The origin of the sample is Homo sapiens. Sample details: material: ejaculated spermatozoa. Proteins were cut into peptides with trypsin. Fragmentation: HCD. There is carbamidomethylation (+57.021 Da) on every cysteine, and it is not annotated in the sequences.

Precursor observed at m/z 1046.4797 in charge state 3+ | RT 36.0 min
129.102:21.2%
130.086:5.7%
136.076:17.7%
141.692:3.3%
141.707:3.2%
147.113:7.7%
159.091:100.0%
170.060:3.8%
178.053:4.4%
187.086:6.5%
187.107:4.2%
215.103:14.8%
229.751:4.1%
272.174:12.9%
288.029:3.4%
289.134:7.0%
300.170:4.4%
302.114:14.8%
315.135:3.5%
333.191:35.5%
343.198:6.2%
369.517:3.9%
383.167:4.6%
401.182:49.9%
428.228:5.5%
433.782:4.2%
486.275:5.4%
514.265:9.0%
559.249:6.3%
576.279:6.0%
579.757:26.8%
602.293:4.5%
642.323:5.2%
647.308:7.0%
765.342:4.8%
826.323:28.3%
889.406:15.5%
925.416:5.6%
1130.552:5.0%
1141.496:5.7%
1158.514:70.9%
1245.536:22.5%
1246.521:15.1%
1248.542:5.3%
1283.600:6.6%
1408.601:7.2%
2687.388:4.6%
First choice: VDWLQSQN(+0.98)GVCKVDVYSPGDNQAQDWK (confidence 80%); VDWLQSQ(+0.98)NGVCKVDVYSPGDNQAQDWK (confidence 10%)
Peak assignments, assuming the first:
* 147.11 = y1+
* 333.19 = y2+
* 576.28 = y4+
* 647.31 = y5+
* 889.41 = y7+
* 1158.51 = y10+
* 579.76 = y10++
* 1245.54 = y11+
* 1408.60 = y12+
* 1248.54 = y22++
* 215.10 = b2+
* 401.18 = b3+
* 514.27 = b4+
* 642.32 = b5+
* 129.10 = y1-H2O+
* 130.09 = y1-NH3+
* 559.25 = y4-NH3+
* 1141.50 = y10-NH3+
* 383.17 = b3-H2O+
* 187.11 = a2+
* 272.17 = WL-CO internal
* 289.13 = CK internal
* 300.17 = WL internal
* 302.11 = DW internal
* 343.20 = KVD internal
* 428.23 = WLQ internal
* 136.08 = immonium Y
* 159.09 = immonium W